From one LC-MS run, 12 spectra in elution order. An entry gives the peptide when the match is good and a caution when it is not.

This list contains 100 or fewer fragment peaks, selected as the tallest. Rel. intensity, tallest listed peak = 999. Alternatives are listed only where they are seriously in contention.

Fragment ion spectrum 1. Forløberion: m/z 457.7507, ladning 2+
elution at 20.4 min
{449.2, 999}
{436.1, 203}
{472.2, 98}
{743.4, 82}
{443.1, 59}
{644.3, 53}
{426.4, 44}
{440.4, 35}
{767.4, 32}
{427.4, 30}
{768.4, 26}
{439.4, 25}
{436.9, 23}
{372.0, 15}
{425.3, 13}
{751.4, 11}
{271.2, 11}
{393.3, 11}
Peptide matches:
1. [Carbamyl]-KVGDPVEK | 75%
2. K[Carbamyl]VGDPVEK | 10%
The doubt is over which residue is modified.
Species: Bacillus subtilis
Marked peaks, taking the likeliest candidate:
y4: 472.2
y6: 644.3
y7: 743.4
b2: 271.2
b4: 443.1
b7: 768.4
b7-NH3: 751.4
p-H2O++: 449.2

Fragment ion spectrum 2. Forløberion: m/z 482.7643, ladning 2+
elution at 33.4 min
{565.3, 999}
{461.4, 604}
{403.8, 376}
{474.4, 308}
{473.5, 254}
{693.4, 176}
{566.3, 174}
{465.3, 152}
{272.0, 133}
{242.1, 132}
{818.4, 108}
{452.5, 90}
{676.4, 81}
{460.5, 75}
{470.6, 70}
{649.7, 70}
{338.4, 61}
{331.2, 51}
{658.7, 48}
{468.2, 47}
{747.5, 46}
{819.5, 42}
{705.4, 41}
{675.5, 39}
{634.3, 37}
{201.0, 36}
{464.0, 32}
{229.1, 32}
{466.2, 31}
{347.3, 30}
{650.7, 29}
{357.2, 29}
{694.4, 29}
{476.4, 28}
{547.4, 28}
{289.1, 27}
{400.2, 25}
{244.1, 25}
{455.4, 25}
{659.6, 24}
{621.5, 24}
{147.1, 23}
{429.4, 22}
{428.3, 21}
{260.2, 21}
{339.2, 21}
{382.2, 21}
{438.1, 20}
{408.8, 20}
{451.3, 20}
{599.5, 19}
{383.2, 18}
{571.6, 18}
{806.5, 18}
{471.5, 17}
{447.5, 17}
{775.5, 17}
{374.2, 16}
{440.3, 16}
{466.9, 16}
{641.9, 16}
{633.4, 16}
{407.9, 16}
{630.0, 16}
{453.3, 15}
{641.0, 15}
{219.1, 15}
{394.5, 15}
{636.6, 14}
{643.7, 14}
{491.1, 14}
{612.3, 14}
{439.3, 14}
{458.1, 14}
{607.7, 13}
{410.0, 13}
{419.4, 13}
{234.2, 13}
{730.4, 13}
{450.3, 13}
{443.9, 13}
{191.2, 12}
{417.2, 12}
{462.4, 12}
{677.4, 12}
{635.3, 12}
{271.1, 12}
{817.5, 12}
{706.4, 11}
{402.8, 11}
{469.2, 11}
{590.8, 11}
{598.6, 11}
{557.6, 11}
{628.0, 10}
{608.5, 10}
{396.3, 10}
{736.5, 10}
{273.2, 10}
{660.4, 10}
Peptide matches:
1. [Carbamyl]-DIQPHAIK | 75%
2. something else | 25%
Marked peaks:
y1: 147.1
y2: 260.2
y3: 331.2
y4: 468.2
y5: 565.3
y6: 693.4
y6++: 347.3
y7++: 403.8
b2: 272.0
b3: 400.2
b5: 634.3
b6: 705.4
b7: 818.4
y2-H2O: 242.1
y6-NH3: 676.4
b3-H2O: 382.2
a2: 244.1
p-H2O++: 473.5
y4 isotope: 469.2
y5 isotope: 566.3
b5 isotope: 635.3
y6-NH3 isotope: 677.4
y6 isotope: 694.4
b6 isotope: 706.4
b7 isotope: 819.5

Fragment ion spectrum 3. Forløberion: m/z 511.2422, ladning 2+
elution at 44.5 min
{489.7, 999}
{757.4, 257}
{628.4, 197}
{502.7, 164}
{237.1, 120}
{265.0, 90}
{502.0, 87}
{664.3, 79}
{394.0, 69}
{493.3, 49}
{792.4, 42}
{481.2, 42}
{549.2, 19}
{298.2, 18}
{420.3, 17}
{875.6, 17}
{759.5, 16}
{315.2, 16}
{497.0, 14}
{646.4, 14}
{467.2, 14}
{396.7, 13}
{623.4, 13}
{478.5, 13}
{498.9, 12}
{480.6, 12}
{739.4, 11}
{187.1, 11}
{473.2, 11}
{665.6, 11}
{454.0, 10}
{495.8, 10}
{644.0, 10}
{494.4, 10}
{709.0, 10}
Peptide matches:
1. [Carbamyl]-WKDEAAMK | 40%
2. something else | 60%
Marked peaks:
y6: 664.3
y7: 792.4
p-H2O++: 502.0

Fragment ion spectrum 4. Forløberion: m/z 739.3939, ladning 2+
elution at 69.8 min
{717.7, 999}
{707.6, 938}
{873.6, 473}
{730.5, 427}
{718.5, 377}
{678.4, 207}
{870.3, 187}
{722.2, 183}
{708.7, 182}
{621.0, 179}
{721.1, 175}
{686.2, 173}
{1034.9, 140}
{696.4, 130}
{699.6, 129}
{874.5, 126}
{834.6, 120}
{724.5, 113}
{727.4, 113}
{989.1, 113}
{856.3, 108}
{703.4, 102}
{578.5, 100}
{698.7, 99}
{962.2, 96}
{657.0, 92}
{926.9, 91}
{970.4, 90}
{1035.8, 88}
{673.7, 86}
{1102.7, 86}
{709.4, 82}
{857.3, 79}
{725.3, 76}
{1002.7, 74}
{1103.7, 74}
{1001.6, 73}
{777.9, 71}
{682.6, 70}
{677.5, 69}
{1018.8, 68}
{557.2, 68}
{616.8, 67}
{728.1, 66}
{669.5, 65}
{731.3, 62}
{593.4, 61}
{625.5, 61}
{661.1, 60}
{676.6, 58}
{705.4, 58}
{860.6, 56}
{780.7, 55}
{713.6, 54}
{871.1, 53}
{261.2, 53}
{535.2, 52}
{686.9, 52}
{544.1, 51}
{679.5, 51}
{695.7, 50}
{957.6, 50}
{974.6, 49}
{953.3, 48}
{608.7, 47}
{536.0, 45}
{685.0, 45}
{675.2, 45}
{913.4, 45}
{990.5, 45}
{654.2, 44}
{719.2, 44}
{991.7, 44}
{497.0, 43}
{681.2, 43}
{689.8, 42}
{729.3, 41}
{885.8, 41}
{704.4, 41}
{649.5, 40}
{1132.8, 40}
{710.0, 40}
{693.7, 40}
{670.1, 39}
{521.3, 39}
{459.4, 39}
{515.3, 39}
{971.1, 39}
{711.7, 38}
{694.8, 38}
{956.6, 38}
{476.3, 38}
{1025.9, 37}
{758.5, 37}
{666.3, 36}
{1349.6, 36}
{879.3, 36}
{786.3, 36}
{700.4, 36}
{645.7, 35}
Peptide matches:
1. [Carbamyl]-ANM[Oxidation]TKPVVGFIGGK | 85%
2. something else | 15%
Theoretical neutral mass: 1476.7759 Da
Species: Bacillus subtilis
Order taken from the database: A1-M3, P6-V7, F10-I11, G12-K14
Marked peaks:
y3: 261.2
y5: 521.3
y6: 578.5
y7: 677.5
y9: 873.6
y10: 1001.6
y11: 1102.7
b9: 957.6
p-H2O++: 730.5
y9 isotope: 874.5
y11 isotope: 1103.7

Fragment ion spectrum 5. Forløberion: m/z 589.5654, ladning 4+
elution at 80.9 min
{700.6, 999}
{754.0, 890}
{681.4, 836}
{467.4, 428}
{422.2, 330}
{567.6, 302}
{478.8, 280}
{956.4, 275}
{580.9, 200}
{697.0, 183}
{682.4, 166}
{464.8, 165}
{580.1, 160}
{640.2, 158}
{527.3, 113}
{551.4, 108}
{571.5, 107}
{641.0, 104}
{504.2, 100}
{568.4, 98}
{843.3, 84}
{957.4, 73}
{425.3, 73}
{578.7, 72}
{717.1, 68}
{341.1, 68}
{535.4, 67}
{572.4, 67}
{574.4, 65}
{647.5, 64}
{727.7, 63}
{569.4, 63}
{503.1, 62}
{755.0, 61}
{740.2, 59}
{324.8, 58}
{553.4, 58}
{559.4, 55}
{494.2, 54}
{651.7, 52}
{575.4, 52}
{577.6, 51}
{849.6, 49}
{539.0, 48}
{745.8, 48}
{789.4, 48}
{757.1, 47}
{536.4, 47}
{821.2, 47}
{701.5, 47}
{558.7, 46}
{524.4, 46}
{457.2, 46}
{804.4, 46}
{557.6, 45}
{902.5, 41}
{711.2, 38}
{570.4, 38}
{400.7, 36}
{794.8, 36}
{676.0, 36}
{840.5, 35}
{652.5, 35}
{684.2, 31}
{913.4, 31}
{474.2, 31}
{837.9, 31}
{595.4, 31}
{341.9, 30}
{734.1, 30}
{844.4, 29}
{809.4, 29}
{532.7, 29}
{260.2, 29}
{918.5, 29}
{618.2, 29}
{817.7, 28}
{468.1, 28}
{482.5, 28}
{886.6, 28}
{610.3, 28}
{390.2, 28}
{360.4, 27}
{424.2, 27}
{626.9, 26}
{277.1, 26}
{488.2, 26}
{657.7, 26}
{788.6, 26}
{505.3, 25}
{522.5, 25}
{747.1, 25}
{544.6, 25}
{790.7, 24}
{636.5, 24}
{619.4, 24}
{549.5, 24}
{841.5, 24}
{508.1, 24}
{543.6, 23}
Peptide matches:
1. [Carbamyl]-YC[Carbamidomethyl]HSHDIPIILNPAPARPLK | 80%
2. something else | 20%
Marked peaks:
y2: 260.2
y6: 681.4
y8: 849.6
y13++: 700.6
y13+++: 467.4
b3: 504.2
b6: 843.3
b6++: 422.2
b7: 956.4
b7++: 478.8
b8++: 527.3
b10++: 640.2
b11++: 697.0
b12++: 754.0
b3 isotope: 505.3
y6 isotope: 682.4
b6 isotope: 844.4
b7 isotope: 957.4

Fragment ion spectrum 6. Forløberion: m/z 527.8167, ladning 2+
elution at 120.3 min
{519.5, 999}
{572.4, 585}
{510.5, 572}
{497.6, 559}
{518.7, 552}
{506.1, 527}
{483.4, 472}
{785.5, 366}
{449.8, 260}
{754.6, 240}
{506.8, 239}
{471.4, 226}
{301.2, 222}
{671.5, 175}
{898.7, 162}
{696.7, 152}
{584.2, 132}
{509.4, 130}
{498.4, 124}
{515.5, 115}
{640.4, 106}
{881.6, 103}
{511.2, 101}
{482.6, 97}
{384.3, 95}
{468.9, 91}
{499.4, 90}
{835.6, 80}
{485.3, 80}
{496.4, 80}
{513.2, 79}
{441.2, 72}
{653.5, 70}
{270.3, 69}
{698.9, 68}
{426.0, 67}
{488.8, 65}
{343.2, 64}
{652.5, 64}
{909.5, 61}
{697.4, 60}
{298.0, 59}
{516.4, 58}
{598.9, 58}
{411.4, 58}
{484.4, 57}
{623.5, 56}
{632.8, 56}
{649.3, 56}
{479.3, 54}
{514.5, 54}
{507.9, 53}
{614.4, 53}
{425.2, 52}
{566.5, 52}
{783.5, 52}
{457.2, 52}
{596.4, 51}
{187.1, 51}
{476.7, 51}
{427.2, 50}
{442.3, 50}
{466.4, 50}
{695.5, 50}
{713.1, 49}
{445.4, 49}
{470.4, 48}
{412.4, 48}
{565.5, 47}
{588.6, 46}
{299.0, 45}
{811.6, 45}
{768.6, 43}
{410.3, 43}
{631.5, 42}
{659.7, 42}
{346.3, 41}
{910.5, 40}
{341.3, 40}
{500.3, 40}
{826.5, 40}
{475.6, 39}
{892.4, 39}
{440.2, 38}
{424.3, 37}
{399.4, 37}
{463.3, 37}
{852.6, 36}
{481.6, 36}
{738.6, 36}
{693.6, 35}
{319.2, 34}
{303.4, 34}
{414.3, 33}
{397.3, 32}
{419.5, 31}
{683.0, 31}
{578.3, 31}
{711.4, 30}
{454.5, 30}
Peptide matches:
1. [Carbamyl]-LLNVTGIGPK | 85%
2. something else | 15%
Theoretical neutral mass: 1053.6182 Da
Species: Bacillus subtilis
Order taken from the database: G8-K10
Marked peaks:
y3: 301.2
y4: 414.3
y5: 471.4
y6: 572.4
y7: 671.5
y8: 785.5
y9: 898.7
y9++: 449.8
b2: 270.3
b3: 384.3
b4: 483.4
b7: 754.6
y4-NH3: 397.3
y9-NH3: 881.6
b4-NH3: 466.4
b5-H2O: 566.5
b6-H2O: 623.5
p-H2O++: 518.7
b4 isotope: 484.4

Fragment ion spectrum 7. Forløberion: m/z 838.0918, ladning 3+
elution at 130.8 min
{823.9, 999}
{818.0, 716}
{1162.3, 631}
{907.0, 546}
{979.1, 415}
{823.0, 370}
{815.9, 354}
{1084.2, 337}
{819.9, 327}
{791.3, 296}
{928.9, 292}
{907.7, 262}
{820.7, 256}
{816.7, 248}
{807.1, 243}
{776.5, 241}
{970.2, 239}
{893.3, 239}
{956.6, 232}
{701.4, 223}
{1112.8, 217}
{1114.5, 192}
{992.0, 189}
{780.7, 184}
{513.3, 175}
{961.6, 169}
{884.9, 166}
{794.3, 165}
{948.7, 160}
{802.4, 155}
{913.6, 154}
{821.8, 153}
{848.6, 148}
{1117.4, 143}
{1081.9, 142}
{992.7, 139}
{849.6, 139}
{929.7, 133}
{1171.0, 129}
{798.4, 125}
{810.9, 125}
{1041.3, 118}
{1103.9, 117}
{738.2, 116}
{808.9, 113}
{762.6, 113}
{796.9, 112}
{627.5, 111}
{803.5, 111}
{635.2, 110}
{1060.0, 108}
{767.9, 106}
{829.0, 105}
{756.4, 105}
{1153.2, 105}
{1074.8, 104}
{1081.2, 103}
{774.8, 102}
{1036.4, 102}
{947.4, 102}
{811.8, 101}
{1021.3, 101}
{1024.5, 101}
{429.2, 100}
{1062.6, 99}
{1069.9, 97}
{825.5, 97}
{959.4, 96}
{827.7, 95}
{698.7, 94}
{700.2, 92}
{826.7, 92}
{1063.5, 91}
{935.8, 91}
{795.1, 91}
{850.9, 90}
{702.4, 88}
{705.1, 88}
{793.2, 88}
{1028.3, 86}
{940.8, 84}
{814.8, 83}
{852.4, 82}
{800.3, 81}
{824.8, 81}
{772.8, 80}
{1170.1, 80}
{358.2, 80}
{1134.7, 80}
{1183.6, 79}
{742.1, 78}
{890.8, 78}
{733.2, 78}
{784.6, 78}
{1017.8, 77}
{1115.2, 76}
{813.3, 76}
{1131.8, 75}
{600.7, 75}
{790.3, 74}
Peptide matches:
1. [Carbamyl]-ELDEAVDGRSEHGLLFGMPIGVK | 70%
2. something else | 30%
Marked peaks:
y5: 513.3
y7: 701.4
y8: 848.6
y9: 961.6
y10: 1074.8
y11: 1131.8
y18++: 956.6
b6: 700.2
b14++: 776.5
b22++: 1183.6
b15-H2O++: 823.9
y7 isotope: 702.4

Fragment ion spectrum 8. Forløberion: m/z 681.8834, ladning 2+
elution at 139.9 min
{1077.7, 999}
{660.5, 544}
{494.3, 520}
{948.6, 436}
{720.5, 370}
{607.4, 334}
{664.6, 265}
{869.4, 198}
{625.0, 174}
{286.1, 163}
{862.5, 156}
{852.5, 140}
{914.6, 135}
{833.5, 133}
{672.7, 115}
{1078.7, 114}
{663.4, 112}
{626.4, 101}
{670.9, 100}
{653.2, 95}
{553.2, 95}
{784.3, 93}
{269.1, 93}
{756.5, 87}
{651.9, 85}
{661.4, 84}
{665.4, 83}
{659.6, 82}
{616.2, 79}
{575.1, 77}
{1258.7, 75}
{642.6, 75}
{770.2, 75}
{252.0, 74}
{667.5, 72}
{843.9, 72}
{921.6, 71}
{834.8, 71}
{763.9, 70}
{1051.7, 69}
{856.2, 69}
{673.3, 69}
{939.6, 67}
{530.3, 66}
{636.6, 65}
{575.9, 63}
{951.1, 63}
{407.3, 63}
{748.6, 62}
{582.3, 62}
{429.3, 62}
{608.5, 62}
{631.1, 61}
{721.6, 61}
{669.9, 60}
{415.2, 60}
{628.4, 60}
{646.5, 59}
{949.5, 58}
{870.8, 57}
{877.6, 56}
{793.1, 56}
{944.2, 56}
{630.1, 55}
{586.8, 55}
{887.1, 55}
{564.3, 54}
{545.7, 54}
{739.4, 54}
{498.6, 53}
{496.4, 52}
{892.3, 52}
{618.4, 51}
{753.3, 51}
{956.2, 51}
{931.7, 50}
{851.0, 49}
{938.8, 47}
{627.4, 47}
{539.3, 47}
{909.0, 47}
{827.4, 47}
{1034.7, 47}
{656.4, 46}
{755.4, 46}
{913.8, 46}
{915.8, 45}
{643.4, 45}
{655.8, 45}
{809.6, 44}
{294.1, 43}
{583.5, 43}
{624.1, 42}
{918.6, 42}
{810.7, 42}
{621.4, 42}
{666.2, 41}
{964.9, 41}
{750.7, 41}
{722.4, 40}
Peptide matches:
1. NK[Carbamyl]EDILISLFK | 85%
2. something else | 15%
Theoretical neutral mass: 1361.7555 Da
Species: Bacillus subtilis
Order taken from the database: F10-K11
Marked peaks:
y2: 294.1
y3: 407.3
y4: 494.3
y5: 607.4
y6: 720.5
y7: 833.5
y8: 948.6
y9: 1077.7
y10++: 625.0
b2: 286.1
b3: 415.2
b4: 530.3
b6: 756.5
b7: 869.4
b2-NH3: 269.1
b5-NH3: 626.4
b6-NH3: 739.4
b7-NH3: 852.5
p-H2O++: 672.7
y5 isotope: 608.5
b5-NH3 isotope: 627.4
y6 isotope: 721.6
y8 isotope: 949.5
y9 isotope: 1078.7

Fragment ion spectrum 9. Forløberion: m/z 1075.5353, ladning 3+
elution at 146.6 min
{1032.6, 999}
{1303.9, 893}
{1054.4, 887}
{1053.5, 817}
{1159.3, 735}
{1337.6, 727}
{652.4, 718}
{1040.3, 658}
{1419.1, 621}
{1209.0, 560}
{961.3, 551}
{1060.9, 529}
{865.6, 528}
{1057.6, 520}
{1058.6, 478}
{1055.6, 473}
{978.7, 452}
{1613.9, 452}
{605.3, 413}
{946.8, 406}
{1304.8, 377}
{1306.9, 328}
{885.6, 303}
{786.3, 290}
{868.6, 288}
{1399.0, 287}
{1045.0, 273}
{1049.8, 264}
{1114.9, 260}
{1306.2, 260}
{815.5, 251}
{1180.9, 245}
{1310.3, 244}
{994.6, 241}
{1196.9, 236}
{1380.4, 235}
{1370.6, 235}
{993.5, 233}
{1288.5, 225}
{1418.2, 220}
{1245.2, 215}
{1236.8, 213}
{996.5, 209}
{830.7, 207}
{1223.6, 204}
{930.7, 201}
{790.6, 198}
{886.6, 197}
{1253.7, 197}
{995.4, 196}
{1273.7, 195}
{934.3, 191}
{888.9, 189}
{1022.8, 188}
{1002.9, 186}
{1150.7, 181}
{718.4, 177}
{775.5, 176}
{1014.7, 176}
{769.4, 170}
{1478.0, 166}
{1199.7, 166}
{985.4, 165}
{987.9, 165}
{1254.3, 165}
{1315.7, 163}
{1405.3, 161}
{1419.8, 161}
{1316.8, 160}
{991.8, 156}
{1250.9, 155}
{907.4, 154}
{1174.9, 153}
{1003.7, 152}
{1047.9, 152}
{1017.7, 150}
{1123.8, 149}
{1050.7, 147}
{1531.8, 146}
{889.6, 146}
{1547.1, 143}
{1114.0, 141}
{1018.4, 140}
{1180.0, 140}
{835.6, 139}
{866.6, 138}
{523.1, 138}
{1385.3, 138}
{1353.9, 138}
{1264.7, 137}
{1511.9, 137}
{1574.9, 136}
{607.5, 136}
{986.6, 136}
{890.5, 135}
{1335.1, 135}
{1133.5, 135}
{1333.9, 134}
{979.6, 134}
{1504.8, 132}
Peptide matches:
1. SDNAYQEVSLEQ[Deamidated]LSKIDPDILFISANEGK | 70%
2. something else | 30%
Marked peaks:
y6: 605.3
y7: 718.4
y8: 865.6
y9: 978.7
y12: 1303.9
y14: 1531.8
y15++: 830.7
y17++: 930.7
y22++: 1209.0
y25+++: 946.8
b8: 907.4
b9: 994.6
b11: 1236.8
b17++: 961.3
b21++: 1180.9
b22++: 1254.3
y13 or y25++: 1419.1
y8 isotope: 866.6
y9 isotope: 979.6
y12 isotope: 1304.8

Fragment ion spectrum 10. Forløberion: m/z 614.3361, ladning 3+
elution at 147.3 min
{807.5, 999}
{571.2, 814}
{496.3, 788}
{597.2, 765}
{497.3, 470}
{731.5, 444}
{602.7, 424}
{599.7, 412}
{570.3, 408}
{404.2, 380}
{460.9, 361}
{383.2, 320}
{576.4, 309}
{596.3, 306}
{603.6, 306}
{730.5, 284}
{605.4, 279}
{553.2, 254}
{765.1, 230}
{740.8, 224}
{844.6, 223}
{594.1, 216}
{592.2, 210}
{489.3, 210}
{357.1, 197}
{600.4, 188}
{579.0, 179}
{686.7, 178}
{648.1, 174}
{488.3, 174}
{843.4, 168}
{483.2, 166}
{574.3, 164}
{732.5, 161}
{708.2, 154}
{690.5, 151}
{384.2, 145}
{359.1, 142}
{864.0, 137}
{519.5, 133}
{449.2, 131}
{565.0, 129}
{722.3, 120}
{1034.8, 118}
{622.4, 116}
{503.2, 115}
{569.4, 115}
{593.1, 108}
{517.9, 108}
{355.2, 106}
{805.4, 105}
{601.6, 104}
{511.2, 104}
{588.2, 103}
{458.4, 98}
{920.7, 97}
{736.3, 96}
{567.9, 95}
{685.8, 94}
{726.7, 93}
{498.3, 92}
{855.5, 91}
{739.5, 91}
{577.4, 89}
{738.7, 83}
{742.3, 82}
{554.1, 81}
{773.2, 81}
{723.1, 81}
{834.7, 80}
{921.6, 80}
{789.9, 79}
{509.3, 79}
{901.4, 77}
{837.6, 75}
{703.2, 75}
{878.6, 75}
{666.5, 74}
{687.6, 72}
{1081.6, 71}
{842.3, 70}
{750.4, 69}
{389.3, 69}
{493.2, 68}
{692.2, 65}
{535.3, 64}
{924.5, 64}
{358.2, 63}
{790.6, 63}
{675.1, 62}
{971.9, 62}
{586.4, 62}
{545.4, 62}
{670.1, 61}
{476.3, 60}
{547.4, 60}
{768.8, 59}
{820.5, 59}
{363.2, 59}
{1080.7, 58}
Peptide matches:
1. [Carbamyl]-APGQILLANLPSFSNQK | 90%
Theoretical neutral mass: 1839.9843 Da
Species: Bacillus subtilis
Order taken from the database: P2-I5, L10-F13, N15-K17
Marked peaks:
y3: 389.3
y4: 476.3
y8: 920.7
y8++: 460.9
y10++: 553.2
y12++: 666.5
y16++: 864.0
b7: 736.3
b8++: 404.2
b5-NH3: 493.2
y9++ or b10++: 517.9
b6-H2O or y5-H2O: 605.4
y7 or b8: 807.5

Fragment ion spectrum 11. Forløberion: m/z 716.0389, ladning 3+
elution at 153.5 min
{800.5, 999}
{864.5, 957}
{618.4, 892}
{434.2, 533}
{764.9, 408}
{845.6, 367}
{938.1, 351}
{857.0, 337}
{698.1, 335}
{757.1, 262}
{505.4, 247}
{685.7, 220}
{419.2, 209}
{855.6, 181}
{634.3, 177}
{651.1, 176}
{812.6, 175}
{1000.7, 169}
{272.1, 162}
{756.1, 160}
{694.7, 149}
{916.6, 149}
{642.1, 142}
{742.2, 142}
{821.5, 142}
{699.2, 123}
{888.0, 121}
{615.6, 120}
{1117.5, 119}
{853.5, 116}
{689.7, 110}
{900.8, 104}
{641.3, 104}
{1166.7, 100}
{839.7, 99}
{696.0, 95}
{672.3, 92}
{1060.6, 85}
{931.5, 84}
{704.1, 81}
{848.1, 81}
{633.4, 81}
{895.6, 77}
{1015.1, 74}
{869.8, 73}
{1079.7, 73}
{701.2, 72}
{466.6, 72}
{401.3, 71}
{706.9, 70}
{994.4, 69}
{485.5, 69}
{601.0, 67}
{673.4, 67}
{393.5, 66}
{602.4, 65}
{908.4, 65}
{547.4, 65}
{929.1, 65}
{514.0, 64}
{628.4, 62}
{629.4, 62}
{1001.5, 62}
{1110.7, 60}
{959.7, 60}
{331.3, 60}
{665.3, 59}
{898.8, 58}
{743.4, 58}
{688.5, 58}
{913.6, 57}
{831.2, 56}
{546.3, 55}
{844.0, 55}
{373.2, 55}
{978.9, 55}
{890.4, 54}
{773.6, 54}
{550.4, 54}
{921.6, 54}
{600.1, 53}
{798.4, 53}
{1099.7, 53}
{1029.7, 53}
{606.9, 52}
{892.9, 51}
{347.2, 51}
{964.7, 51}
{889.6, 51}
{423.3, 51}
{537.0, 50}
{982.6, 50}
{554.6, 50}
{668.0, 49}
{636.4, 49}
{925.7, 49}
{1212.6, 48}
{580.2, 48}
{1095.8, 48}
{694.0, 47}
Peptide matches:
1. [Carbamyl]-DLFQSPTVEGLAQVIASAEK | 75%
2. something else | 25%
Marked peaks:
y3: 347.2
y4: 434.2
y5: 505.4
y6: 618.4
y8: 845.6
y9: 916.6
y10: 1029.7
y15++: 757.1
y16++: 800.5
y17++: 864.5
y18++: 938.1
b2: 272.1
b3: 419.2
b4: 547.4
b5: 634.3
b8: 931.5
b9: 1060.6
b10: 1117.5
b14++: 764.9
b15++: 821.5
b16++: 857.0
b17++: 900.8
b19++: 1000.7
y17-H2O++: 855.6
b3-H2O: 401.3
b11-H2O: 1212.6
b14-H2O++: 756.1
b15-H2O++: 812.6
b16-H2O++: 848.1

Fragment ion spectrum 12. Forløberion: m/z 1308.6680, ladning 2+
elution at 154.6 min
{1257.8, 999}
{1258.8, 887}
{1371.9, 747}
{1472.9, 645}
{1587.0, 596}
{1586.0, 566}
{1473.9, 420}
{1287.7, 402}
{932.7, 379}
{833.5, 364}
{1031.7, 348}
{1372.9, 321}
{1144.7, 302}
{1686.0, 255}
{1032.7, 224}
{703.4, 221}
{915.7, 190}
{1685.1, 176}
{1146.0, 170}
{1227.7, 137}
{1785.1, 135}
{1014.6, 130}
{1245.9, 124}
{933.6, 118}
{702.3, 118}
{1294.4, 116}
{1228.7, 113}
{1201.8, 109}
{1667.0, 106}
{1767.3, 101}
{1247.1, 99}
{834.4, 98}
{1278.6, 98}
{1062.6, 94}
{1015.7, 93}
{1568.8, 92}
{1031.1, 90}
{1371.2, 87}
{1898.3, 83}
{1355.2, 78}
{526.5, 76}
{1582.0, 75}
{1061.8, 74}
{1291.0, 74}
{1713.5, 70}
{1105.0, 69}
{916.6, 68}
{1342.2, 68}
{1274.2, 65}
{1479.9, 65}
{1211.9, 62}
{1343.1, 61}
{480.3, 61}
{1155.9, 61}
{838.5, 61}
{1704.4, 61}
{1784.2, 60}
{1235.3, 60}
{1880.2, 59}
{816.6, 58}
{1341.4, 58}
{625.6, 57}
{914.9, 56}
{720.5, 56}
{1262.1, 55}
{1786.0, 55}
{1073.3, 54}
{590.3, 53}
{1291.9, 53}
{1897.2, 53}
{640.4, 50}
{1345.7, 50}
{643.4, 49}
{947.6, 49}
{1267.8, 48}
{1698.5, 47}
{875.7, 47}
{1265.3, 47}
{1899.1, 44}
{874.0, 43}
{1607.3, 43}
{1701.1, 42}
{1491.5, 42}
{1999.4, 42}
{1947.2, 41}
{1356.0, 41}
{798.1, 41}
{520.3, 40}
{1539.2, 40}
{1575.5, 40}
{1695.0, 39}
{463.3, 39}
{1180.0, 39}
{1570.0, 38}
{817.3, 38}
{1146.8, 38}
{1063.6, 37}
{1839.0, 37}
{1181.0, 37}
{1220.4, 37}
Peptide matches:
1. [Carbamidomethyl]-YSPDSIIVVLTNPVDAMTYAVYK | 55%
2. something else | 45%
Marked peaks:
y5: 643.4
y7: 875.7
y9: 1061.8
y11: 1257.8
y12: 1371.9
y13: 1472.9
y14: 1586.0
y15: 1685.1
y16: 1784.2
y17: 1897.2
b4: 520.3
b6: 720.5
b7: 833.5
b8: 932.7
b9: 1031.7
b10: 1144.7
b11: 1245.9
y5-H2O: 625.6
y15-H2O: 1667.0
y17-NH3: 1880.2
b6-NH3: 703.4
b11-H2O: 1227.7
b7 isotope: 834.4
b8 isotope: 933.6
b9 isotope: 1032.7
b11-H2O isotope: 1228.7
b11 isotope: 1247.1
y11 isotope: 1258.8
y12 isotope: 1372.9
y13 isotope: 1473.9
y14 isotope: 1587.0

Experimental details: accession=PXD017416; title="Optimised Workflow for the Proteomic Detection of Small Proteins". Organism: Bacillus subtilis subsp. subtilis str. 168. Sample details: strain: 168 trp+; material: cells; extract: Lys-C digest; method: LTQ Orbitrap Elite, CID. The method of fragmentation was CID. Low-resolution MS/MS; allow 0.5 m/z on fragment masses.